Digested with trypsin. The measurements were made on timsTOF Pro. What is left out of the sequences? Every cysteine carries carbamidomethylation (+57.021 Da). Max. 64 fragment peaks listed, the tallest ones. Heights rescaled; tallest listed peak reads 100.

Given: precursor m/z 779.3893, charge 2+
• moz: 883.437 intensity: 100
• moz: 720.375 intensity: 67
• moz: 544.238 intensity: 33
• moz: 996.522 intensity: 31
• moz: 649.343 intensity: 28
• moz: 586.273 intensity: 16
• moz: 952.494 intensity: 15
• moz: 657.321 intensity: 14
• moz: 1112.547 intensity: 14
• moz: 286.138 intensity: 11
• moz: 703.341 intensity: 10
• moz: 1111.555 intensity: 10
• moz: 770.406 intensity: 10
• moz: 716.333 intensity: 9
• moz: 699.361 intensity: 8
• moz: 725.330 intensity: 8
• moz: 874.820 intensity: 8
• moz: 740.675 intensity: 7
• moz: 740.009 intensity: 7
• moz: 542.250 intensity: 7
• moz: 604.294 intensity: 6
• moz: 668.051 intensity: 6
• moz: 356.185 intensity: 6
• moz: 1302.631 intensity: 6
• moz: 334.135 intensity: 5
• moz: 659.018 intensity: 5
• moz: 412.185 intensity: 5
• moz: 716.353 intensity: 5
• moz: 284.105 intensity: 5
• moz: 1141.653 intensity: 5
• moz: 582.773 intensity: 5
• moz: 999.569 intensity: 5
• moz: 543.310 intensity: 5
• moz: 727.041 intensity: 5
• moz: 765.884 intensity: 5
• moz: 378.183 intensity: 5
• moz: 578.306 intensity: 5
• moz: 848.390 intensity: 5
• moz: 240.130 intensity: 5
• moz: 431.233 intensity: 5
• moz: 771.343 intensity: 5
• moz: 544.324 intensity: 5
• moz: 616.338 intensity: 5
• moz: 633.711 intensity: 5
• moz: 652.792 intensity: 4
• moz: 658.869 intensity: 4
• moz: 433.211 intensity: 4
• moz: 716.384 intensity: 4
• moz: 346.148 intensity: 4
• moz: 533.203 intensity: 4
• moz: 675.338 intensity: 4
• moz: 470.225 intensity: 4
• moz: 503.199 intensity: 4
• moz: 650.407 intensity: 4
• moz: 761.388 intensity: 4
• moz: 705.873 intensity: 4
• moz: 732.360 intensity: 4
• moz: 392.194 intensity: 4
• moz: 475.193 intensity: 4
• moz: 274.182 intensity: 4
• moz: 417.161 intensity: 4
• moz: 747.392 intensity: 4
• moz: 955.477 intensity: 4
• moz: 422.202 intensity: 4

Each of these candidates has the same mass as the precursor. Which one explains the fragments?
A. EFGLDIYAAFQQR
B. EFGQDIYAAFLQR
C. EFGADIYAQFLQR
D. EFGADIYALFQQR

A, EFGLDIYAAFQQR. Matched fragment ions of the b and y series: 9 for A, 1 for B, 1 for C and 3 for D.

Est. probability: 0.99
Ions assigned: 286.138 [int. GLD] | 334.135 [b3] | 431.233 [y3] | 544.238 [b5-H2O] | 578.306 [y4] | 649.343 [y5] | 657.321 [b6-H2O] | 675.338 [b6] | 703.341 [y6-NH3] | 705.873 [y12-H2O^2] | 720.375 [y6] | 883.437 [y7] | 996.522 [y8] | 1111.555 [y9]